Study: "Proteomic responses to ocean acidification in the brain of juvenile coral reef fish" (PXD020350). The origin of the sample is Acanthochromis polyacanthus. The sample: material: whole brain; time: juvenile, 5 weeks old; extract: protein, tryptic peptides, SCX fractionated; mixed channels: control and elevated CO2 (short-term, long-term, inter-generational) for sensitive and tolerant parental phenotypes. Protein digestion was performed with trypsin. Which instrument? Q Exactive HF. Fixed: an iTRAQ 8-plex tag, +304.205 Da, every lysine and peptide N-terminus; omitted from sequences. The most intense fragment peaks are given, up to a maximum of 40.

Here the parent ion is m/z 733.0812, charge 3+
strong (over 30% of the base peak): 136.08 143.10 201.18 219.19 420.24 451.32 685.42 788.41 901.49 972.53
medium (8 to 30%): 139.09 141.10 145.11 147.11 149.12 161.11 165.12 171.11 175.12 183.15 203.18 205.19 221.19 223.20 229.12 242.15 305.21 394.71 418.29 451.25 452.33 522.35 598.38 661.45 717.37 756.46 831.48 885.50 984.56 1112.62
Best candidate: DPAEAIAIGAVEASFK
Chance of being right: 99%
Modified residues: only the fixed ones
Molecular formula: C85[13C]14H161N23[15N]2O30
Intensity explained: 48%
Bonds covered: 12 of 15
Protein: Pyruvate kinase (A0A3Q1FJB1)
Position in protein: 408-423
Protein's organism: Acanthochromis polyacanthus
Order taken from the database: P2-E4, G9-A10
Peak annotations: 171.11 (int(IG)); 229.12 (int(VE)); 242.15 (int(AIG)); 305.21 (tag ion); 420.24 (b1); 451.32 (y1); 598.38 (y2); 685.42 (y3); 717.37 (b4); 756.46 (y4); 788.41 (b5); 885.50 (y5); 901.49 (b6); 972.53 (b7); 984.56 (y6); 1112.62 (y8)